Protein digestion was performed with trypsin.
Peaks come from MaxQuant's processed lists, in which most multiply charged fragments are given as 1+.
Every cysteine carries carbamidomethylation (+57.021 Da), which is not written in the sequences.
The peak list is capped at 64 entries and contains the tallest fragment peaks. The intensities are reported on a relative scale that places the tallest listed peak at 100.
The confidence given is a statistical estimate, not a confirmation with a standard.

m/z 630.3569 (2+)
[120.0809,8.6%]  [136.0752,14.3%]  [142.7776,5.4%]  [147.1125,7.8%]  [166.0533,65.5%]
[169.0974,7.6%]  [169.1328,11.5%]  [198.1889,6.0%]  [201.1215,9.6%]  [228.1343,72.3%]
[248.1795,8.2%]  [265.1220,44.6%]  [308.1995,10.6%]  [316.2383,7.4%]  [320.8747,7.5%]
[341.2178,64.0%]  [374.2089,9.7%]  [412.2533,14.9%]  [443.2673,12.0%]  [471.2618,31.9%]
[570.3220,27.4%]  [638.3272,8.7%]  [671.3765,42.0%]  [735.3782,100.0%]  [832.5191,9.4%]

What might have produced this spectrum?
INLIAPPLYVM[Oxidation]
How sure: 98%
Other possibilities: none found

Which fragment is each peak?
ion	m/z
y1	166.05
y2	265.12
y5	638.33
y6	735.38
b2	228.13
b3	341.22
y2-CH4SO	201.12
y6-CH4SO	671.38
internal-AP	169.10
internal-PPL	308.20
internal-PLY	374.21
internal-NLIA	412.25
internal-PPLY	471.26
imm Y	136.08